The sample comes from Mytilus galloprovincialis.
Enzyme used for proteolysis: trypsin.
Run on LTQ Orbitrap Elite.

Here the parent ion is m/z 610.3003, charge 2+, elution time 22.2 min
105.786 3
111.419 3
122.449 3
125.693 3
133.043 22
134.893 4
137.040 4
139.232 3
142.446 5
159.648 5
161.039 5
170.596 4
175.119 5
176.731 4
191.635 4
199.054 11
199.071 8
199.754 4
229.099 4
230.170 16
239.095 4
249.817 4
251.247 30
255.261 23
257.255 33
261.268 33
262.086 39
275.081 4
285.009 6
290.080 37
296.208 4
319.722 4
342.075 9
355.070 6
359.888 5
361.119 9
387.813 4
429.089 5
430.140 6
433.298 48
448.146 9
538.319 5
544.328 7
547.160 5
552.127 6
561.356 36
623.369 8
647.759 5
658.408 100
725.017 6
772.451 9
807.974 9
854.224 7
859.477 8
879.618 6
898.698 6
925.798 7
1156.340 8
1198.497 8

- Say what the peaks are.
  433.298 = y2 | 561.356 = y3 | 658.408 = y4 | 772.451 = y5 | 859.477 = y6 | 290.080 = b2 | 361.119 = b3 | 448.146 = b4 | 544.328 = y3-NH3 | 430.140 = b4-H2O | 133.043 = a1 | 262.086 = a2 | 230.170 = cleaved tag

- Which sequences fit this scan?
  C[Carbamidomethyl]EASNPQGK[TMT6plex] (prob. 99%)

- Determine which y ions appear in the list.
  y2, y3, y4, y5 and y6.